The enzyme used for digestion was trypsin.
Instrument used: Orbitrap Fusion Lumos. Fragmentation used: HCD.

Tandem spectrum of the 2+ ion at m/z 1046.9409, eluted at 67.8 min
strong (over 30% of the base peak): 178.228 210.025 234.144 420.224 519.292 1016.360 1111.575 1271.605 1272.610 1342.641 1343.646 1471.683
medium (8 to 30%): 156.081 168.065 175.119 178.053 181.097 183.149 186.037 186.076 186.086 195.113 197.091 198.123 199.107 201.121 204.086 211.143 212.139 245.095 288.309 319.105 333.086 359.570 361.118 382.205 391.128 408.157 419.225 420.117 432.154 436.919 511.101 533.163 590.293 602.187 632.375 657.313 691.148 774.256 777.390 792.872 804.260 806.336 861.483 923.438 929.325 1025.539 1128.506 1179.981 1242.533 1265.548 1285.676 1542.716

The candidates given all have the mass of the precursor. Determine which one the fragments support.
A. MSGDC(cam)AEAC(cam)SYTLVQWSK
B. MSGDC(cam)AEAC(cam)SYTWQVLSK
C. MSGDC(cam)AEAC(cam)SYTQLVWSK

Chosen: C (MSGDC(cam)AEAC(cam)SYTQLVWSK). Totals of matched b and y ions: 9 for A, 8 for B and 11 for C.

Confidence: 99%
Assignments:
234.144 y2
319.105 int AC(cam)S
333.086 int GDC(cam)
361.118 int C(cam)AE
391.128 b4
420.117 int SGDC(cam)
420.224 y3
432.154 int C(cam)AEA
519.292 y4
632.375 y5
804.260 b8-H2O
861.483 y7
1111.575 y9
1271.605 y10
1272.610 y10 13C
1342.641 y11
1343.646 y11 13C
1471.683 y12
1542.716 y13